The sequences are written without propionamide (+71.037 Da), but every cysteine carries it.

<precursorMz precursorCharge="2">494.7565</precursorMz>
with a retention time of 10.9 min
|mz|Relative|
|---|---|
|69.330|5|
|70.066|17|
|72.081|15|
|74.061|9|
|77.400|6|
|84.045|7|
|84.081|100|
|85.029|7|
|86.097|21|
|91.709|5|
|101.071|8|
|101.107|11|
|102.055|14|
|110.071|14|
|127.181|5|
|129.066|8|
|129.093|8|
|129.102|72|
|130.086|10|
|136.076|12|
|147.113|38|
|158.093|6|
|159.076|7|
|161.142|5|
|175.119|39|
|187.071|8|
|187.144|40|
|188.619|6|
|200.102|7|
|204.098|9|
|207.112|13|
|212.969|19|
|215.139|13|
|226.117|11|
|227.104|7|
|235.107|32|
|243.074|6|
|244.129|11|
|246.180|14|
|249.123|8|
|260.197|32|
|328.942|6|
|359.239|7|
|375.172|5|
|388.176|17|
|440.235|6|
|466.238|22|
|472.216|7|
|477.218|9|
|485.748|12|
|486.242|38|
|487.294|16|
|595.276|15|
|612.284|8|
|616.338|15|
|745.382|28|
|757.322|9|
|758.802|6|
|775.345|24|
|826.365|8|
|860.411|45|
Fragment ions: 175.119 (y1 +R); 359.239 (y3 +AL); 487.294 (y5 +GA); 616.338 (y6 +E); 745.382 (y7 +E); 860.411 (y8 +D); 244.129 (b2 +KD); 158.093 (y1-NH3); 226.117 (b2-H2O); 227.104 (b2-NH3); 101.107 (a1); 485.748 (prec-H2O++); 486.242 (prec-NH3++); 200.102 (int. GAA); 84.045 (immonium E-H2O); 84.081 (immonium K-NH3); 86.097 (immonium L/I); 102.055 (immonium E)
Sequences that fit:
  KDEEGAALR | 0.99
Molecular formula: C40H69N13O16; Error: -0.1 ppm; Intensity explained: 40%; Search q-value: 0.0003; Protein: FYVE and coiled-coil domain autophagy adaptor 1 (FYCO1, A0AAA9SH98); Observed mass: 987.498 Da; Order not shown by the fragments: G5-A6, A7-L8

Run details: Organism(s): Bos taurus. Sample conditions: strain: German Holstein; material: kidney cortex and medulla; medium: total mixed ration, 15% crude protein. The digestion used trypsin. These spectra were measured on Q Exactive HF.